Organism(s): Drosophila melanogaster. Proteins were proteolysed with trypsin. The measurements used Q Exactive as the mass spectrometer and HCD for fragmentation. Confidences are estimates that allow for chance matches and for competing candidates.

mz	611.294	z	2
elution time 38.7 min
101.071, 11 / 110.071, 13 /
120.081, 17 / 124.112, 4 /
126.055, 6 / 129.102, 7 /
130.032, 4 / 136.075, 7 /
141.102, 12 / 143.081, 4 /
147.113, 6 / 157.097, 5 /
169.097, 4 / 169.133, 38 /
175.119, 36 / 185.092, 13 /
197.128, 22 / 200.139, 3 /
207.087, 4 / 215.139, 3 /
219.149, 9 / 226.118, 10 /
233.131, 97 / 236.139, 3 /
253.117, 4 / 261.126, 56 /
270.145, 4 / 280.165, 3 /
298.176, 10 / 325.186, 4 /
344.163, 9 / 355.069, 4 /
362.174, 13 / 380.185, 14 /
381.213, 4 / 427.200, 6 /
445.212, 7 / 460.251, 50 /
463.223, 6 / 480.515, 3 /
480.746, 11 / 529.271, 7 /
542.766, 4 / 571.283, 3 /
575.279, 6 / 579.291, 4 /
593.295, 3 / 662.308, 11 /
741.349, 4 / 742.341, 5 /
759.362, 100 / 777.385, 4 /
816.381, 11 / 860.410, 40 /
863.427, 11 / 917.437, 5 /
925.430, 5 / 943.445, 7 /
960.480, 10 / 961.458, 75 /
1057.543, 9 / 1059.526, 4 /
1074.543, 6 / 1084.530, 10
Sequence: M(ox)LTTPSDGLDR
Confidence in the match: 99%
Mods: oxidation on M1 | Molecular formula: C49H84N14O20S | Monoisotopic mass: 1220.5707 Da | Matched intensity: 67% | Bonds covered: 8 of 10 | Protein: Protein piwi (piwi, Q9VKM1) | Taxon: Drosophila melanogaster | Measured neutral mass: 1220.573 Da
Annotation: int(PS-CO) = 157.097, y1 = 175.119, int(PS) = 185.092, b2-CH4SO = 197.128, int(LT) = 215.139, a2 = 233.131, b2 = 261.126, b3-CH4SO = 298.176, b3-H2O = 344.163, b3 = 362.174, y7++ = 380.185, b4-H2O = 445.212, y4 = 460.251, b4 = 463.223, y5 = 575.279, precursor-CH4SO++ = 579.291, y6 = 662.308, y7-H2O = 741.349, y7-NH3 = 742.341, y7 = 759.362, y8 = 860.410, y9-H2O = 943.445, y9 = 961.458, y10 = 1074.543